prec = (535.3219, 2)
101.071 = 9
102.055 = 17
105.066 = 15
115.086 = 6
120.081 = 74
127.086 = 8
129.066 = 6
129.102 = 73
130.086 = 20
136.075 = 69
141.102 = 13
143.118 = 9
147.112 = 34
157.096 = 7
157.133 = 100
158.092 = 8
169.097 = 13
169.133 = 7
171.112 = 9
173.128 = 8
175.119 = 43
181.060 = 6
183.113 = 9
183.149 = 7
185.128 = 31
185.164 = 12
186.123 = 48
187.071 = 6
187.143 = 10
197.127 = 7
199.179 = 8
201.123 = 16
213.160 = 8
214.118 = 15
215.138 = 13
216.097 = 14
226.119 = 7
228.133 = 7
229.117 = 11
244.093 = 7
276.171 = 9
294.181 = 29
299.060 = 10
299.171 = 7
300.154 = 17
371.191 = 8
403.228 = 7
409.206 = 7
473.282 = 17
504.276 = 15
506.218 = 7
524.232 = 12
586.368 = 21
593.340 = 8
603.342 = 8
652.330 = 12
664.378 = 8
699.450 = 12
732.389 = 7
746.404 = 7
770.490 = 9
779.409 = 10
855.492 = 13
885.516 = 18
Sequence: ALDALIVQAR, high, 99%
Molecular formula: C47H84N14O14
Precursor error: +0.1 ppm
Intensity explained: 28%
Cleavages seen: 6 of 9
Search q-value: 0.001
Stretches of unproven order: A1-L2, V7-A9
Matched peaks: 101.07 = immonium Q; 157.13 = a2; 158.09 = y1-NH3; 175.12 = y1; 185.13 = b2; 299.17 = int. VQA; 300.15 = b3; 371.19 = b4; 473.28 = y4; 586.37 = y5; 699.45 = y6; 770.49 = y7; 885.52 = y8

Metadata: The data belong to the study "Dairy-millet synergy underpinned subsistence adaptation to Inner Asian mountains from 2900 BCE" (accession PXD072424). Sample details: organism: Homo sapiens; material: dental calculus; extract: EDTA demineralization, FASP tryptic digest. Protease used: trypsin. The instrument used was Q Exactive HF.